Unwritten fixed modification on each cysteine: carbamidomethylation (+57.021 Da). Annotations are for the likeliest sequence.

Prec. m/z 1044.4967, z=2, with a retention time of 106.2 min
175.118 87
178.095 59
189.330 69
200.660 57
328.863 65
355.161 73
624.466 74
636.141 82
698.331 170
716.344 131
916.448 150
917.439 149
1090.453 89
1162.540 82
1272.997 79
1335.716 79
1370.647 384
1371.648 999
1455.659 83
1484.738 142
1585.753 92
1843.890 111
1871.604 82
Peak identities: y11 1371.648; b13 1484.738; y1 175.118
Peptide: TAGTICLETFKDFPQM[+15.9949]GR (0.60)
Measured neutral mass: 2086.979 Da

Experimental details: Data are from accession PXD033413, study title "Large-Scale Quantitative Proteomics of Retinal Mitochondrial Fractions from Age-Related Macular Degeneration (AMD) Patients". The sample was sourced from Homo sapiens. Sample conditions: material: retinal pigment epithelium, organelle-enriched fraction; clinical group: early AMD (Minnesota Grading System stage 2). Proteins were subjected to digestion with trypsin. For these measurements the instrument was Orbitrap Fusion Lumos.